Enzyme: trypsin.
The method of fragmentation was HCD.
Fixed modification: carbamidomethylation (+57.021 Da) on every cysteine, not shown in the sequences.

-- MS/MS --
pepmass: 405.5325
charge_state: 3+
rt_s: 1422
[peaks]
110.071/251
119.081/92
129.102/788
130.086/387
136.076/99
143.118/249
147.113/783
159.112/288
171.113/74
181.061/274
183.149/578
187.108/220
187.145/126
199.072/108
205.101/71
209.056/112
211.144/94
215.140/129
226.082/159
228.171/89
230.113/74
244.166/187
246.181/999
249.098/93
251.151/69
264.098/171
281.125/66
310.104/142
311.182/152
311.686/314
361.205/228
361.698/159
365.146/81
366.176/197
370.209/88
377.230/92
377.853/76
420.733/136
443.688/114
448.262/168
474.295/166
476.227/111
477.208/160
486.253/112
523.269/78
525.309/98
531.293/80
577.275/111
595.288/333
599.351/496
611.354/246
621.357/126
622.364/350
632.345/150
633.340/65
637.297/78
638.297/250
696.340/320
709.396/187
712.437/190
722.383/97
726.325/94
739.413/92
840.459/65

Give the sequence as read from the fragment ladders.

Neutral precursor mass: 1213.576 Da, from m/z 405.5325 at charge 3+.

y series, reading in from the C-terminus, initial value water plus a proton (19.018):
y1 147.113: +128.095 = K
y2 246.181: +99.068 = V
y3 361.205: +115.024 = D
y4 474.295: +113.090 = L/I
y5 611.354: +137.059 = H
y6 739.413: +128.059 = Q
y7 840.459: +101.046 = T
Last y -> MH+ (whole peptide): 374.12 = a stretch of undetermined residues

These singly charged ions give only part of the sequence: {374.12}TQHLDVK. Any L could be I.

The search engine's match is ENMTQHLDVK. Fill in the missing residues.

ENM accounts for the 374.12 gap (calc. 374.126).
Calculated mass 1213.576 Da; observed 1213.576 Da.

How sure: almost certain, 99%
Fragment matches: 147.113 (y1), 246.181 (y2), 361.205 (y3), 474.295 (y4), 611.354 (y5), 739.413 (y6), 370.209 (y6^2), 840.459 (y7), 420.733 (y7^2), 486.253 (y8^2), 129.102 (y1-H2O), 130.086 (y1-NH3), 228.171 (y2-H2O), 722.383 (y6-NH3), 361.698 (y6-NH3^2), 226.082 (b2-H2O), 366.176 (internal HLD), 110.071 (immonium H)